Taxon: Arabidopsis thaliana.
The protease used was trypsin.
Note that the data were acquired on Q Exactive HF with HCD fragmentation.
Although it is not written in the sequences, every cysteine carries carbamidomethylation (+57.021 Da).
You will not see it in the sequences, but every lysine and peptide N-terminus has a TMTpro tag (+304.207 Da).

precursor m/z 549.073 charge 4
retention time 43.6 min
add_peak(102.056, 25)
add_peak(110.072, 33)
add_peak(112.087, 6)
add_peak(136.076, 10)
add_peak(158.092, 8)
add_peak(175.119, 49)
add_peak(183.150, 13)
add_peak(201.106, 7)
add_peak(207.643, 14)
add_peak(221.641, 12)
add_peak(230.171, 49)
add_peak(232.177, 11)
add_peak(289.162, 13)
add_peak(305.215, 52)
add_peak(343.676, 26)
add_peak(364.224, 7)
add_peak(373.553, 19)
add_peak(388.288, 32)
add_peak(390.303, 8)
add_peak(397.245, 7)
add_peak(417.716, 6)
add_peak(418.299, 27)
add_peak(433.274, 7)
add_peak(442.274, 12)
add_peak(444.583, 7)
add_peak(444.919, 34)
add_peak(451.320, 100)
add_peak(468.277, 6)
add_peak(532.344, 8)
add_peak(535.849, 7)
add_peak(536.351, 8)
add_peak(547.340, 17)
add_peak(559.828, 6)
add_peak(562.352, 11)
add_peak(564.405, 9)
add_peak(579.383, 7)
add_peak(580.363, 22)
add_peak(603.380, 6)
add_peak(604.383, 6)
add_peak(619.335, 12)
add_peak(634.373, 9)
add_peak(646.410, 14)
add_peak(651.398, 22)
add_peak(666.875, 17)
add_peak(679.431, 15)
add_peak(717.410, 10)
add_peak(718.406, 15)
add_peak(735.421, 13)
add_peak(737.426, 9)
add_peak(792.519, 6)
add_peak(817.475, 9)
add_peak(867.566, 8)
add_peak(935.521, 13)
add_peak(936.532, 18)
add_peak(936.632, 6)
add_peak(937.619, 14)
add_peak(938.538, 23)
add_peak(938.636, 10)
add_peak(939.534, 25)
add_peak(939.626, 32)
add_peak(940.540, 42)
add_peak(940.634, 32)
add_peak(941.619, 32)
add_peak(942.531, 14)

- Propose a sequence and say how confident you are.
  HEDKVDPLAEK
Confidence: very high, 99%

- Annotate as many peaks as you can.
  imm E at 102.056, imm H at 110.072, b1^2+ at 221.641, tag ion at 305.215, b3^2+ at 343.676, b4^3+ at 373.553, b1 at 442.274, b6^3+ at 444.919, y1 at 451.320, b4^2+ at 559.828, y2-18 at 562.352, y2 at 580.363, y3-17 at 634.373, y3 at 651.398, b6^2+ at 666.875

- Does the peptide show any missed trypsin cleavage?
  Count: 1. Location: after K4.

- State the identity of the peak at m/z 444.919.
  The identity of the m/z 444.919 peak is b6^3+: the first 6 residues (HEDKVD), charge 3+.